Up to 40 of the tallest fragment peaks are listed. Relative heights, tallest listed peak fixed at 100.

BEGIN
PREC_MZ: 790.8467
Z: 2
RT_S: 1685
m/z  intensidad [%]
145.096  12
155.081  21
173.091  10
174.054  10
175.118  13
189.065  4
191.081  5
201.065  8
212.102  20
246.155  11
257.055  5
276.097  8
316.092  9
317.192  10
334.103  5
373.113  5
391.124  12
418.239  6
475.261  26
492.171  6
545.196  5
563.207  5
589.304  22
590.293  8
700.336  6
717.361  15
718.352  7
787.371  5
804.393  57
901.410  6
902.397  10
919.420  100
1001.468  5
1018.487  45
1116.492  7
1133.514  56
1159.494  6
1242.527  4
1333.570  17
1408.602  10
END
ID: ATGW[Dioxidation]DVDSQNGTAAR (confidence 90%)
Share of listed intensity explained: 88%
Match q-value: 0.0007
From protein: GldJ (gldJ, A5FJM9)
Taxon: Flavobacterium johnsoniae
Precursor neutral mass: 1579.679 Da
Order not shown by the fragments: A1-T2, G3-W4
Explained peaks:
- 145.096: a2
- 155.081: b2-H2O
- 173.091: b2
- 175.118: y1
- 212.102: b3-H2O
- 246.155: y2
- 276.097: int(GW[Dioxidation])
- 317.192: y3
- 334.103: int(W[Dioxidation]D)
- 391.124: int(GW[Dioxidation]D)
- 418.239: y4
- 475.261: y5
- 492.171: int(TGW[Dioxidation]D)
- 545.196: b5-H2O
- 563.207: b5
- 589.304: y6
- 700.336: y7-NH3
- 717.361: y7
- 787.371: y8-NH3
- 804.393: y8
- 901.410: y9-H2O
- 902.397: y9-NH3
- 919.420: y9
- 1001.468: y10-NH3
- 1018.487: y10
- 1116.492: y11-NH3
- 1133.514: y11
- 1333.570: y12-H2O
- 1408.602: y13

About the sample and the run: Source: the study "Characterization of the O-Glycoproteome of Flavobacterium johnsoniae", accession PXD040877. Origin (species): Flavobacterium johnsoniae UW101. Experimental condition: strain: UW101; extract: SDS-PAGE gel bands, trypsin digest. For digestion, trypsin was used. These spectra were measured on Orbitrap Fusion Lumos.